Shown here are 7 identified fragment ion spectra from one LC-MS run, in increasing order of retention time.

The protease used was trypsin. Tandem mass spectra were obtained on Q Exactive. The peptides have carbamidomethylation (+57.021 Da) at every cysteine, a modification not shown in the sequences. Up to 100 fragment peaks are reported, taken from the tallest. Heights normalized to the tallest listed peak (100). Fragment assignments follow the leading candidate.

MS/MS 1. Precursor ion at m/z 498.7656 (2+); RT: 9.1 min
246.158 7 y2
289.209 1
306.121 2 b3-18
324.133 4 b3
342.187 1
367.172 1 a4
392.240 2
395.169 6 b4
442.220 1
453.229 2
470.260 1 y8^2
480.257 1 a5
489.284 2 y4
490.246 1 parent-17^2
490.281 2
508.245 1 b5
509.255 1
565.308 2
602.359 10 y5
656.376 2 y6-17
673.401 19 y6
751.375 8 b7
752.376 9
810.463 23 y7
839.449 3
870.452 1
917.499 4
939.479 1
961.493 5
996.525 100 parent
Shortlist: {"GEHALKDAR": "99%"}
Molecular formula: C41H69N15O14; Precursor mass error: +1.8 ppm; Share of listed intensity explained: 84%; Bond coverage: 6 of 8; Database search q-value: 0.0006; Order not fixed by the main ion series: K6-D7, A8-R9

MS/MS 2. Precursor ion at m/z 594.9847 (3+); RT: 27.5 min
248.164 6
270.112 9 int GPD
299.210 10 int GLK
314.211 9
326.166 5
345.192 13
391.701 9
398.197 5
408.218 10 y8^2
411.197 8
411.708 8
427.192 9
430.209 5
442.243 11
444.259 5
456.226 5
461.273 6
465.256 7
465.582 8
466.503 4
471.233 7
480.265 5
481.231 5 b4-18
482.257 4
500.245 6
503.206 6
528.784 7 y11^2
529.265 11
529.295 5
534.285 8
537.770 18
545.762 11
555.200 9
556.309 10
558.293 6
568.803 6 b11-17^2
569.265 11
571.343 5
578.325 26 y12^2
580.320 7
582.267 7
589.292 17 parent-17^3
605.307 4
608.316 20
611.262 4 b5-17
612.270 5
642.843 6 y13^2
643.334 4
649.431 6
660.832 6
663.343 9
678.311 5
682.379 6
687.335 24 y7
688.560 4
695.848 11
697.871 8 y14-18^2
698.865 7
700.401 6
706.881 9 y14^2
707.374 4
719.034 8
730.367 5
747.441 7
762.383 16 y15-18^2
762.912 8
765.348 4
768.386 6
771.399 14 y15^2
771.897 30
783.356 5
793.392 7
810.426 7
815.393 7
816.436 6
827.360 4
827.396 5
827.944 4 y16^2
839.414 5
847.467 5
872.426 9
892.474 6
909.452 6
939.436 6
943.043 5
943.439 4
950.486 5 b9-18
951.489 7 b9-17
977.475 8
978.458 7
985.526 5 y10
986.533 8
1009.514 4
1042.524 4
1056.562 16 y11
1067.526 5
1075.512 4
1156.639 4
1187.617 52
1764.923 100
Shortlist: {"QLEQEVAGLKGPDAEAK": "99%"}
Molecular formula: C76H127N21O28; Precursor mass error: +9.1 ppm; Share of listed intensity explained: 23%; Bond coverage: 9 of 16; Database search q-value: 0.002; Order not fixed by the main ion series: G8-L9, G11-K17

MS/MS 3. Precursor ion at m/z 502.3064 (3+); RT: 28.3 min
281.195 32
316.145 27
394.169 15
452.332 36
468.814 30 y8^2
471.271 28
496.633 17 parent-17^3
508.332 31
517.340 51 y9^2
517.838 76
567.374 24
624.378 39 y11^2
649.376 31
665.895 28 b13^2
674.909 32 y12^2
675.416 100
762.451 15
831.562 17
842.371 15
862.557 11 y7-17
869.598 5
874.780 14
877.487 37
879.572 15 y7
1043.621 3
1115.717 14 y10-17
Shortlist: {"GVTDVPGLKPRPIR": "90%"}
Molecular formula: C67H117N21O18; Precursor mass error: +5.9 ppm; Share of listed intensity explained: 32%; Bond coverage: 6 of 13; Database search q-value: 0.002; Order not fixed by the main ion series: G1-V2, D4-V5, L8-I13

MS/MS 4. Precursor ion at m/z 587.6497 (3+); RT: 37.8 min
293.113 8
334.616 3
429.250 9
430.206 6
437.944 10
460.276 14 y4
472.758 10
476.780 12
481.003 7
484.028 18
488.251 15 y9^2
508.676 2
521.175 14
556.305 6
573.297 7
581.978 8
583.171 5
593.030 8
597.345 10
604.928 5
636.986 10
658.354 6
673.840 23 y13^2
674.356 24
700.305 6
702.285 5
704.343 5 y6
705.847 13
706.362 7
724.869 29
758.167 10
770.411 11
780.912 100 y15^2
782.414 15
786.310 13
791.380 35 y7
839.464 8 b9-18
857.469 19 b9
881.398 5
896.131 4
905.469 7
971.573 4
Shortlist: {"SLLTGKGEALSEDELAK": "90%"}
Molecular formula: C75H129N19O29; Precursor mass error: +3.9 ppm; Share of listed intensity explained: 41%; Bond coverage: 7 of 16; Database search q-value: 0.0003; Order not fixed by the main ion series: S1-L2, L3-T4, G5-E8, E12-D13, E14-K17

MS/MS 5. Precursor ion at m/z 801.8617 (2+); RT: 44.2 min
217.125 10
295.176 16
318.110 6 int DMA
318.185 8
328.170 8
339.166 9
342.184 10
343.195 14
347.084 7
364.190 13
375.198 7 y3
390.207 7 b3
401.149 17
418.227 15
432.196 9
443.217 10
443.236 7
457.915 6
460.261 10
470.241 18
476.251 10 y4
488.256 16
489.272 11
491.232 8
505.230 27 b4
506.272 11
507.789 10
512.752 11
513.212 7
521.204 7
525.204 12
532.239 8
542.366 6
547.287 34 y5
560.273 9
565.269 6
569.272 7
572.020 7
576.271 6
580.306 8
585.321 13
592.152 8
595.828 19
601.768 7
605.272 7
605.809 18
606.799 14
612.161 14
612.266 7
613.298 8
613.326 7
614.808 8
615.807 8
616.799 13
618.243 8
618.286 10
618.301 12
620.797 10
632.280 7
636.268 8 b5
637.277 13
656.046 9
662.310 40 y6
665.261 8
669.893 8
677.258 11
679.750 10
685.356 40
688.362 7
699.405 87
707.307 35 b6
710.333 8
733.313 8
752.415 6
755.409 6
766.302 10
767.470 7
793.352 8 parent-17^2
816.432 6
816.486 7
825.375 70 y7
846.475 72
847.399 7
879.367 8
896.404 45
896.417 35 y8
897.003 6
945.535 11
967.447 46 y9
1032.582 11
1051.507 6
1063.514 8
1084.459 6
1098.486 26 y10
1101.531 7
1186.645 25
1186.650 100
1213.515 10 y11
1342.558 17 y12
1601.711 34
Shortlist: {"LFEDMAAYDATAER": "99%"}
Molecular formula: C69H103N17O25S; Precursor mass error: +3.5 ppm; Share of listed intensity explained: 25%; Bond coverage: 10 of 13; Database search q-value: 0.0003; Order not fixed by the main ion series: L1-F2, A12-R14

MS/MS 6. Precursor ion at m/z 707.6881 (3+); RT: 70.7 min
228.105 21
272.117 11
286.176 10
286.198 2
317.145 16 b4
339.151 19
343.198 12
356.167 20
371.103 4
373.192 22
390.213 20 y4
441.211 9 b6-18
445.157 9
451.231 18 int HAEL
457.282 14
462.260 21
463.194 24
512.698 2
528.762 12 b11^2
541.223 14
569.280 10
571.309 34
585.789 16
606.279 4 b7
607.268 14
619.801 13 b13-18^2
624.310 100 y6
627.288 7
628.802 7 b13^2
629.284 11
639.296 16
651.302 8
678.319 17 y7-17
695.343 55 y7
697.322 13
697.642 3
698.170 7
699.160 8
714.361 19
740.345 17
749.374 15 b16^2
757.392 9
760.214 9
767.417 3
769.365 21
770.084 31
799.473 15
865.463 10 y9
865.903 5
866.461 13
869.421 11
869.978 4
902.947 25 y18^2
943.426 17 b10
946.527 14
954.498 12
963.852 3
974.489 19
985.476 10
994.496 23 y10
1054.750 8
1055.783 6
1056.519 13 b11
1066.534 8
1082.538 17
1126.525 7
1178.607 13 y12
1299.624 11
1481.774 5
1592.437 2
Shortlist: {"SSAAAAFHAELAEAVAYASGAR": "90%"}
Molecular formula: C92H141N27O31; Precursor mass error: +6.5 ppm; Share of listed intensity explained: 38%; Bond coverage: 9 of 21; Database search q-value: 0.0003; Order not fixed by the main ion series: S1-A4, A5-F7, H8-E10, A14-V15, Y17-A18, S19-R22

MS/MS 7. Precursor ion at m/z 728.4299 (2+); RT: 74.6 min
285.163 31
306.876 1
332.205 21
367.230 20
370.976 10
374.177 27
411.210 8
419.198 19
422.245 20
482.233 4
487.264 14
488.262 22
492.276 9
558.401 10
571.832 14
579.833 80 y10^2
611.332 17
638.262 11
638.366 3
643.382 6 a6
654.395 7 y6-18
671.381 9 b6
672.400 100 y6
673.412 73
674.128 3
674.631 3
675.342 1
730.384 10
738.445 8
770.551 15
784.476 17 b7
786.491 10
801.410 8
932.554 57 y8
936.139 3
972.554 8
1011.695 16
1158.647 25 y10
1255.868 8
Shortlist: {"ALIPEFLPSTVLR": "90%"}
Molecular formula: C69H114N16O18; Precursor mass error: -3.1 ppm; Share of listed intensity explained: 41%; Bond coverage: 4 of 12; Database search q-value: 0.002; Order not fixed by the main ion series: A1-I3, P4-E5, P8-R13